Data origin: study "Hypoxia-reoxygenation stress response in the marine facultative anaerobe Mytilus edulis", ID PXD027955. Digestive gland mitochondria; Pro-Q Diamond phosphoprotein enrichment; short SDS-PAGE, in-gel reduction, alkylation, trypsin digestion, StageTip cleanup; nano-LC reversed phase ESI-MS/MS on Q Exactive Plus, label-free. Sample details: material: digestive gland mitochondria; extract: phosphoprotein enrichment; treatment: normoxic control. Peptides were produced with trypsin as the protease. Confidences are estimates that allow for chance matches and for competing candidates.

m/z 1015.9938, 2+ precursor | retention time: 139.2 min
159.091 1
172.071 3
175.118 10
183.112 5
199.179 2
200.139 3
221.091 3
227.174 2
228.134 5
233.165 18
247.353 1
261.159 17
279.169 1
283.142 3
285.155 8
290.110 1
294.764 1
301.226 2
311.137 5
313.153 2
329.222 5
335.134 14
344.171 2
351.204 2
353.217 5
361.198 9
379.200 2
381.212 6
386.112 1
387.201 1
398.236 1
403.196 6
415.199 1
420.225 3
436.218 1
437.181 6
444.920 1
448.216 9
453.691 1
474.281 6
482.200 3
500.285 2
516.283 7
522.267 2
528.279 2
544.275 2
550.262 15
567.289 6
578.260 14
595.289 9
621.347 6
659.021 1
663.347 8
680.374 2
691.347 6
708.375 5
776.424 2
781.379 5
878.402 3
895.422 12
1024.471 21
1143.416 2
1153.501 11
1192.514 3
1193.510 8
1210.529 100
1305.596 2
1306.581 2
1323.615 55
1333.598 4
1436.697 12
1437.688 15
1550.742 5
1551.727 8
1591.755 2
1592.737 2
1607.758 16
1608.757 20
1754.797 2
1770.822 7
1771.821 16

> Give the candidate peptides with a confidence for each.
IFYGNLLGEENC(+57.02)FLWR [confident, 99%]

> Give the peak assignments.
| m/z | ion |
|---|---|
| 159.091 | W immonium |
| 172.071 | int GN |
| 175.118 | y1 |
| 199.179 | int LL-CO |
| 200.139 | int NL-CO |
| 221.091 | int YG |
| 227.174 | int LL |
| 228.134 | int NL |
| 233.165 | a2 |
| 261.159 | b2 |
| 283.142 | int FY-CO |
| 285.155 | int GNL |
| 311.137 | int FY |
| 335.134 | int YGN |
| 344.171 | y2-NH3 |
| 361.198 | y2 |
| 448.216 | int YGNL |
| 474.281 | y3 |
| 482.200 | int FYGN |
| 567.289 | a5 |
| 578.260 | b5-NH3 |
| 595.289 | b5 |
| 621.347 | y4 |
| 680.374 | a6 |
| 691.347 | b6-NH3 |
| 708.375 | b6 |
| 781.379 | y5 |
| 878.402 | y6-NH3 |
| 895.422 | y6 |
| 1024.471 | y7 |
| 1153.501 | y8 |
| 1192.514 | y9-H2O |
| 1193.510 | y9-NH3 |
| 1210.529 | y9 |
| 1305.596 | y10-H2O |
| 1306.581 | y10-NH3 |
| 1323.615 | y10 |
| 1436.697 | y11 |
| 1550.742 | y12 |
| 1607.758 | y13 |
| 1608.757 | y13 isotope |
| 1770.822 | y14 |

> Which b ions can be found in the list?
b2, b5 and b6.

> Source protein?
SLC25A3 (MEDL_67420, A0A8S3VLU2), residues 190 to 205 (shared; other genes: 1).

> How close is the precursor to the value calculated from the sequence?
That is an error of +0.5 ppm, since the calculated m/z is 1015.9933.